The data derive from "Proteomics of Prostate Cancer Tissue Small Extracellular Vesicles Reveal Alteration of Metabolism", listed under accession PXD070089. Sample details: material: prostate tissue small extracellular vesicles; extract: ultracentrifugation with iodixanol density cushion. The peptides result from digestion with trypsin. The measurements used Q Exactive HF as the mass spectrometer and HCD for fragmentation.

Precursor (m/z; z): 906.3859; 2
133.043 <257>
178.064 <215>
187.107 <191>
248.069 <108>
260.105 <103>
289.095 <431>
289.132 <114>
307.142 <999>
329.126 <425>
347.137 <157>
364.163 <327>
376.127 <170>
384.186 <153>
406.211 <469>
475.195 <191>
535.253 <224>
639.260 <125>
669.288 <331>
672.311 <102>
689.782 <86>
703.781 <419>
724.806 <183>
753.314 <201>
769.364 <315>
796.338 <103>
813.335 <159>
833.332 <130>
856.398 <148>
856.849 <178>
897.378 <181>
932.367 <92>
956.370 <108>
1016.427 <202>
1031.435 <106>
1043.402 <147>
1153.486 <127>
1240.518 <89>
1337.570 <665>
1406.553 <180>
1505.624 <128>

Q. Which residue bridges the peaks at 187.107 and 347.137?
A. For a gap of 160.030, the match is cysteine (C) with carbamidomethylation, with residue mass 160.031.

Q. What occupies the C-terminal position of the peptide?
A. Lysine, i.e. K.

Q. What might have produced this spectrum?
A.
1. VSC(cam)QPSHC(cam)SPHEVC(cam)K (confidence 0.99)

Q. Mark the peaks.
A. {"133.043": "imm(C(cam))", "187.107": "b2", "248.069": "int. SC(cam)", "260.105": "int. VC(cam)", "289.095": "int. C(cam)Q", "289.132": "y2-H2O", "307.142": "y2", "329.126": "b3-H2O", "347.137": "b3", "364.163": "int. PHE", "376.127": "int. SC(cam)Q", "406.211": "y3", "475.195": "b4", "535.253": "y4", "639.260": "b11++", "669.288": "y11++", "672.311": "y5", "703.781": "b12++", "724.806": "y12-NH3++", "753.314": "b13++", "769.364": "y6", "796.338": "b7", "813.335": "y13++", "833.332": "b14++", "856.398": "y7", "856.849": "y14++", "897.378": "precursor-H2O++", "956.370": "b8", "1016.427": "y8", "1043.402": "b9", "1153.486": "y9", "1240.518": "y10", "1337.570": "y11", "1406.553": "b12", "1505.624": "b13"}

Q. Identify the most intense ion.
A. Peak at m/z 307.142, assigned y2: the last 2 residues (CK), charge 1+.

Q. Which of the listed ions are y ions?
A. y2, y3, y4, y5, y6, y7, y8, y9, y10, y11, y13 and y14.

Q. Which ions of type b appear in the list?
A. b2, b3, b4, b7, b8, b9, b11, b12, b13 and b14.